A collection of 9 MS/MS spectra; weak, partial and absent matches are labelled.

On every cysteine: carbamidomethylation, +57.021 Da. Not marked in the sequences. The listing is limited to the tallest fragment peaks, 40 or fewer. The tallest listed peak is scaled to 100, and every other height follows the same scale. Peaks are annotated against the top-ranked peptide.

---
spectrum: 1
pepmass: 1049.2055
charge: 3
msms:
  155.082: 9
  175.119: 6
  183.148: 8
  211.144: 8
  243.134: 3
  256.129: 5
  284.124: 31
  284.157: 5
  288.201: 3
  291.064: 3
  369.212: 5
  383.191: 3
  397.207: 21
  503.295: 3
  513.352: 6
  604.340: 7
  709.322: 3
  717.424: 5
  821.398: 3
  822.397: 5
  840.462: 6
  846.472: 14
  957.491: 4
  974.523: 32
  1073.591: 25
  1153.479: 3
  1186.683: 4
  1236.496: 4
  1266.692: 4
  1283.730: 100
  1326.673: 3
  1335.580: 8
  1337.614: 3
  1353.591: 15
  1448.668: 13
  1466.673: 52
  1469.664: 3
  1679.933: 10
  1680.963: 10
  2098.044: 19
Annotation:
m/z 155.082: internal PG
m/z 175.119: y1
m/z 183.148: internal IP-CO
m/z 211.144: internal IP
m/z 243.134: internal EL
m/z 284.124: b3-H2O
m/z 288.201: y2
m/z 383.191: b4-H2O
m/z 397.207: internal IPGE
m/z 503.295: y4
m/z 604.340: y5
m/z 717.424: y6
m/z 840.462: y15^2
m/z 846.472: y7
m/z 957.491: y8-NH3
m/z 974.523: y8
m/z 1073.591: y9
m/z 1153.479: b11
m/z 1186.683: y10
m/z 1266.692: y11-NH3
m/z 1283.730: y11
m/z 1335.580: b13-H2O
m/z 1353.591: b13
m/z 1448.668: b14-H2O
m/z 1466.673: b14
m/z 1679.933: y15
Likeliest peptide: EATVEDGGQHETVIPGELPLVQELTNTLR
Probability correct: 0.90
Alternatives: none

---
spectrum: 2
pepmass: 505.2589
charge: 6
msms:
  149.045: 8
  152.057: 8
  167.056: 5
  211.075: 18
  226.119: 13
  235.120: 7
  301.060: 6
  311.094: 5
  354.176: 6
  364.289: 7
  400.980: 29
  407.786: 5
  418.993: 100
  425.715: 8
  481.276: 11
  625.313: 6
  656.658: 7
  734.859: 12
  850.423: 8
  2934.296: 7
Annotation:
m/z 425.715: y7^2
m/z 481.276: b5
m/z 625.313: y5
m/z 656.658: y17^3
m/z 734.859: y12^2
m/z 850.423: y7
Likeliest peptide: KPPSAPQQPQPPAPHPQQQHPQNQAHR
Probability correct: 0.60
Alternatives: none

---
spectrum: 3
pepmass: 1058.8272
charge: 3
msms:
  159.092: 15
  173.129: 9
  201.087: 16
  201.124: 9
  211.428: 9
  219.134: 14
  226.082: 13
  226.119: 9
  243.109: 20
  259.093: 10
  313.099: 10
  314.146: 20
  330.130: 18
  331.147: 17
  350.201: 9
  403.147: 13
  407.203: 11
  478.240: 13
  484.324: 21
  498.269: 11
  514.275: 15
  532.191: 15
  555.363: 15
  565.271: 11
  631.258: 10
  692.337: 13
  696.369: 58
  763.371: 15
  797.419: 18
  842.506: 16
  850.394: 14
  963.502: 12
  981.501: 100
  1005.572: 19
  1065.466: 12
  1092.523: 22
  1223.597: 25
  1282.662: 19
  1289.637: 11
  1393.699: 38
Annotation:
m/z 159.092: imm W
m/z 201.087: internal AE
m/z 201.124: y2-H2O
m/z 219.134: y2
m/z 226.119: internal QP
m/z 243.109: internal NQ
m/z 259.093: internal EE
m/z 330.130: internal AEE
m/z 403.147: b4
m/z 407.203: internal PTHA
m/z 478.240: internal PTHAA
m/z 498.269: y5
m/z 532.191: b5
m/z 565.271: internal PTHAAS
m/z 631.258: b6
m/z 696.369: y7
m/z 797.419: y8
m/z 963.502: y10-H2O
m/z 981.501: y10
m/z 1092.523: y11-NH3
m/z 1223.597: y12
m/z 1393.699: y14
Likeliest peptide: SDAEEVDFAGWLCSTIGLNQPSTPTHAASI
Probability correct: 0.90
Alternatives: none

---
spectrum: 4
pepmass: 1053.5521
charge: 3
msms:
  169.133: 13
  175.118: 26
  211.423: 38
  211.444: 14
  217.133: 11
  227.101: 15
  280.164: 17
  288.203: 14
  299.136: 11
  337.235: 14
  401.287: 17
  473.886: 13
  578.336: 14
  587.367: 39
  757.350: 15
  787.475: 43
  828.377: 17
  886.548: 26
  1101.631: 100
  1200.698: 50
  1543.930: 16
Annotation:
m/z 175.118: y1
m/z 288.203: y2
m/z 401.287: y3
m/z 587.367: y4
m/z 757.350: b8-H2O
m/z 787.475: y6
m/z 828.377: b9-H2O
m/z 886.548: y7
m/z 1101.631: y9
m/z 1200.698: y10
Likeliest peptide: SATDIASEALQTPVTMNDLVSQVSIWLLR
Probability correct: 0.90
Alternatives: none

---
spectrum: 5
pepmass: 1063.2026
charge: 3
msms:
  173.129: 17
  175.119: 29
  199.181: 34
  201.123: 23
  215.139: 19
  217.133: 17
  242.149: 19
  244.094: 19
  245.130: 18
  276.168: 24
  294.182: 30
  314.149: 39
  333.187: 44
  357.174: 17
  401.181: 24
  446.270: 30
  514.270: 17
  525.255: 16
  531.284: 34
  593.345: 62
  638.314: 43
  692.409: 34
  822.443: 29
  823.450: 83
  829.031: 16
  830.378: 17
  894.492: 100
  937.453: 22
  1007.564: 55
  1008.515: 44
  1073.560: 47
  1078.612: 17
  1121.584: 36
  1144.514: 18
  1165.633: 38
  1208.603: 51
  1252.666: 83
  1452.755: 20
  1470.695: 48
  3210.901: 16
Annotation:
m/z 173.129: a2
m/z 175.119: y1
m/z 201.123: b2
m/z 217.133: internal PF-CO
m/z 244.094: internal NE
m/z 245.130: internal PF
m/z 276.168: y2
m/z 333.187: y3
m/z 357.174: internal LNE
m/z 446.270: y4
m/z 531.284: y10-NH3^2
m/z 593.345: y5
m/z 692.409: y6
m/z 823.450: y7
m/z 894.492: y8
m/z 1007.564: y9
m/z 1078.612: y10
m/z 1144.514: b11
m/z 1165.633: y11
m/z 1252.666: y12
Likeliest peptide: SLNENNSTGNIFISPFSISSALAMVFLGTR
Probability correct: 0.90
Alternatives: none

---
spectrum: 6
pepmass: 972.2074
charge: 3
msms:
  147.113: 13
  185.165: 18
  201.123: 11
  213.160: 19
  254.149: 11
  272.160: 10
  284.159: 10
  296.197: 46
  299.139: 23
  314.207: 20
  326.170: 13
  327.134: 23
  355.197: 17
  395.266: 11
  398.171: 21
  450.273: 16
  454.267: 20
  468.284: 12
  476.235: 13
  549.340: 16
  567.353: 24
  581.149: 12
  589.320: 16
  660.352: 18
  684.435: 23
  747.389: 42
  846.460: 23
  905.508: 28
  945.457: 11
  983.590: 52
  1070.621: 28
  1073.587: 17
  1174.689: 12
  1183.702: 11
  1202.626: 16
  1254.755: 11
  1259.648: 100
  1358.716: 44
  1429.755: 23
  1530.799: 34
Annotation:
m/z 147.113: y1
m/z 983.590: y9
m/z 1070.621: y10
m/z 1183.702: y11
m/z 1254.755: y12
Likeliest peptide: VKGFGGAMTDATALNILALSPSAQNLLLK
Probability correct: 0.60
Alternatives: none

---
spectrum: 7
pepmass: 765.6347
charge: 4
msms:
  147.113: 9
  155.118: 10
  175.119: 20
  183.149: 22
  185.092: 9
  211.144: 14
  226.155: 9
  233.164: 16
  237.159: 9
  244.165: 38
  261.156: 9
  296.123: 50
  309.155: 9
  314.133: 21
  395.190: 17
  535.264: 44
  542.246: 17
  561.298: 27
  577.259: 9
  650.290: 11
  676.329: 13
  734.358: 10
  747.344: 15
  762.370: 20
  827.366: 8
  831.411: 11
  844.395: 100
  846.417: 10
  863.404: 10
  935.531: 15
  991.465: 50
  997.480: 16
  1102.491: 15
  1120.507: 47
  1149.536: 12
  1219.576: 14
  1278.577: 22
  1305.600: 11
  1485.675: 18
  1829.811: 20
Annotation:
m/z 147.113: y1
m/z 226.155: y2-H2O
m/z 244.165: y2
m/z 762.370: y8
m/z 863.404: y9
m/z 1149.536: y22-H2O^2
Likeliest peptide: ENFKKPVPPNPENLSVVCFTSGTTGDPK
Probability correct: 0.60
Alternatives: none

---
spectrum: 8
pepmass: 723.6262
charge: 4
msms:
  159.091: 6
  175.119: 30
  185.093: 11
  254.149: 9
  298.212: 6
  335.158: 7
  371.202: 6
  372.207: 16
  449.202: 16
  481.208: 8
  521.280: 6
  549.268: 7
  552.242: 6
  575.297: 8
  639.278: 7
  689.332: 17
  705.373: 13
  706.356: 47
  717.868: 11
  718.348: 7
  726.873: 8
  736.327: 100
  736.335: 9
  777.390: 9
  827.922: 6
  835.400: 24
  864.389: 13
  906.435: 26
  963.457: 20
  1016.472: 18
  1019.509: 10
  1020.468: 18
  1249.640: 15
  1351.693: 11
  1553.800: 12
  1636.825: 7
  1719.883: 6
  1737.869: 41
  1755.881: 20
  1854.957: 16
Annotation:
m/z 185.093: internal PS
m/z 481.208: y4
m/z 552.242: y5
m/z 575.297: b11-H2O^2
m/z 639.278: y6
m/z 726.873: b14-H2O^2
m/z 736.327: y7
m/z 777.390: b15-H2O^2
m/z 827.922: b16-H2O^2
m/z 835.400: y8
m/z 906.435: y9
m/z 1019.509: y10
m/z 1351.693: b13-H2O
m/z 1553.800: b15-H2O
m/z 1755.881: b17-H2O
m/z 1854.957: b18-H2O
Likeliest peptide: VHRPATTTTTTTTTTTTVLAVPSACSSK
Probability correct: 0.90
Alternatives: none

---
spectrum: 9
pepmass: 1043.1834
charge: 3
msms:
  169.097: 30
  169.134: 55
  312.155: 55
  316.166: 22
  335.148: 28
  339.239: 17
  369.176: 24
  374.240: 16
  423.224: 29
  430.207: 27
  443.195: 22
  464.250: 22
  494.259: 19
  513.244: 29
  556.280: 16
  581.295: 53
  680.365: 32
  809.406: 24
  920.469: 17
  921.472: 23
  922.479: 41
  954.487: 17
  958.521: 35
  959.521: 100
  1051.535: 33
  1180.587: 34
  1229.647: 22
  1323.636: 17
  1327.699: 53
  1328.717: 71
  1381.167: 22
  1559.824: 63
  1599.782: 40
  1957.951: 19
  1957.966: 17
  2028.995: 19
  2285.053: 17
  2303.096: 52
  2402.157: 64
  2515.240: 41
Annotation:
m/z 312.155: internal PVD
m/z 369.176: internal GPVD
m/z 423.224: y3
m/z 443.195: internal PVDM
m/z 464.250: b5-H2O
m/z 494.259: y4
m/z 556.280: internal PVDML
m/z 581.295: y5
m/z 680.365: y6
m/z 809.406: y7
m/z 921.472: b9-H2O
m/z 922.479: y8
m/z 1051.535: y9
m/z 1180.587: y10
m/z 1323.636: y24^2
m/z 1381.167: y25^2
m/z 1599.782: y14
m/z 1957.966: y18
m/z 2028.995: y19
m/z 2285.053: y21-H2O
m/z 2303.096: y21
m/z 2402.157: y22
m/z 2515.240: y23
Likeliest peptide: LGPVDMLVNCAGTSLSGKFEELEVSAFEK
Probability correct: 0.99
Alternatives: none

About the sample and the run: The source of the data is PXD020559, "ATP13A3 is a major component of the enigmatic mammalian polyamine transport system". The sample under study is from Cricetulus griseus. Proteins were subjected to digestion with trypsin. Acquisition instrument: Q Exactive HF. The peak lists were processed by MaxQuant, which moves fragments of known charge to their 1+ m/z.